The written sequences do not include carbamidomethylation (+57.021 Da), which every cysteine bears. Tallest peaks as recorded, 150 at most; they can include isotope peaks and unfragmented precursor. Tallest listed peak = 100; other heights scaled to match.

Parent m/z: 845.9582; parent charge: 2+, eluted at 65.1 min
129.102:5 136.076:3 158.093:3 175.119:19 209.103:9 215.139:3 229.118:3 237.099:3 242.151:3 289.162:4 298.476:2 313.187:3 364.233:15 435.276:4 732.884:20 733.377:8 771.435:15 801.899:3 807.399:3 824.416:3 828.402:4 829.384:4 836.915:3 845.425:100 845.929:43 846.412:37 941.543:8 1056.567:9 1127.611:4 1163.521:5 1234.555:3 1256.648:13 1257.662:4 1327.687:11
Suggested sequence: LIHAEADGLPGTIIDR [99%]
Modified residues: none
Elemental formula: C74H123N21O24
Monoisotopic mass: 1689.9050 Da
Precursor mass error: -1.9 ppm
Explained intensity: 37%
Backbone bonds with an ion: 9 of 15
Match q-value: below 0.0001
From protein: SAM-dependent methyltransferase (Pden_1954, A1B3F2)
Protein positions: 107-122
Taxon: Paracoccus denitrificans
Neutral mass: 1689.902 Da
Stretches of unproven order: P10-D15
Ions assigned: 175.119 = y(1) | 771.435 = y(7) | 941.543 = y(9) | 1056.567 = y(10) | 1127.611 = y(11) | 1256.648 = y(12) | 1327.687 = y(13) | 732.884 = y(14)(2+) | 364.233 = b(3) | 435.276 = b(4) | 807.399 = b(8) | 158.093 = y(1)-NH3 | 209.103 = internal-HA | 215.139 = internal-TI | 229.118 = internal-ID | 1257.662 = y(12) iso1

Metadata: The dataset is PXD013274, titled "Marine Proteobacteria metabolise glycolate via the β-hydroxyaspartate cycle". This sample is of Paracoccus denitrificans PD1222 origin. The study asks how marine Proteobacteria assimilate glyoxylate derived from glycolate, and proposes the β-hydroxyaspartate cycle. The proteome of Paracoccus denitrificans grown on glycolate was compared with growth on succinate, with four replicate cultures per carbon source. Conditions of this sample: strain: PD1222; material: cells; time: mid-exponential phase; extract: SDS lysate, tryptic peptides (SP3). Proteolytic enzyme: trypsin. The data come from Q Exactive.